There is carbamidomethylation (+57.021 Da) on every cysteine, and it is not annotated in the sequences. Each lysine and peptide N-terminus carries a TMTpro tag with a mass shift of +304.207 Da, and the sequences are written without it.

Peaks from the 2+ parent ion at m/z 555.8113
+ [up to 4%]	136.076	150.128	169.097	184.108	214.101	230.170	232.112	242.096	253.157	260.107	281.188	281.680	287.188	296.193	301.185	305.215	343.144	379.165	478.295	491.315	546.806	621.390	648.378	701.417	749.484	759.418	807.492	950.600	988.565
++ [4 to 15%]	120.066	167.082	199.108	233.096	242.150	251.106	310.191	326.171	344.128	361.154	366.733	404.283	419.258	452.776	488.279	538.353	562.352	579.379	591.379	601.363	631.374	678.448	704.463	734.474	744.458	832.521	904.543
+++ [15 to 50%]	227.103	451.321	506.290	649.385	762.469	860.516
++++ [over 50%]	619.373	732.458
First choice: NSLIQMT
Certainty: high
Mass error: +0.5 ppm
Explained intensity: 58%
Cleavages seen: 6 of 6
From protein: Serine/threonine-protein kinase mTOR (Mtor, Q9JLN9)
Protein positions: 385-391
Species: Mus musculus
Precursor neutral mass: 1109.608 Da
Cleavage: one end was not made by the enzyme
Order taken from the database: none
Peak labels:
120.07  y1
232.11  internal QM-CO
233.10  y2-H2O
242.15  internal IQ
251.11  y2
260.11  internal QM
305.22  cleaved tag
361.15  y3-H2O
379.17  y3
419.26  b1
478.30  a2
488.28  b2-H2O
506.29  b2
546.81  p-H2O^2
591.38  a3
601.36  b3-H2O
619.37  b3
704.46  a4
732.46  b4
832.52  a5
860.52  b5

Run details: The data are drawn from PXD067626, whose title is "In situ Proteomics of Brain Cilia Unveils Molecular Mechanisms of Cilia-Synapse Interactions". Sampled organism(s): Mus musculus. Sample conditions: extract: streptavidin-enriched biotinylated proteins; fraction: fraction 7. Digestion: trypsin. The data were collected using HCD fragmentation.